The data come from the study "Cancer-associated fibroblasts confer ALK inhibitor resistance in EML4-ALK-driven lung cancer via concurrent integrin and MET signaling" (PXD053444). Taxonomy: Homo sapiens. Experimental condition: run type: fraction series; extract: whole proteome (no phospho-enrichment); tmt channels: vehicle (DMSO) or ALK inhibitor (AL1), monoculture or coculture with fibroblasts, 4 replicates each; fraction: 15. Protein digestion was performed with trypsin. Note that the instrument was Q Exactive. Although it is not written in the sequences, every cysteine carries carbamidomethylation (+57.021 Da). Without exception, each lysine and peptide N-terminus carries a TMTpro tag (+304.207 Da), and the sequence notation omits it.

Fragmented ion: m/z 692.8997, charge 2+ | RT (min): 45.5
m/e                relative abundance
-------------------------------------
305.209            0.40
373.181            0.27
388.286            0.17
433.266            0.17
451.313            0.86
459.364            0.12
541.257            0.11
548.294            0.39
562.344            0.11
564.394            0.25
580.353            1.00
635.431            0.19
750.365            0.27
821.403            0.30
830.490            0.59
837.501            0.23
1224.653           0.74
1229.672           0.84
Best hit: QDSDALK
Confidence: 99%
Alternative assignments: none close
Monoisotopic mass: 1383.7855 Da
Precursor mass error: -0.5 ppm
Bonds covered: 5 of 6
Source protein: A-kinase anchor protein 6 (AKAP6, Q13023)
Protein's organism: Homo sapiens
Neutral mass: 1383.785 Da
Order not shown by the fragments: S3-D4
Fragment assignments:
cleaved tag 305.209
b1+ 433.266
y1+ 451.313
b2+ 548.294
y2+ 564.394
y3+ 635.431
y5+ 837.501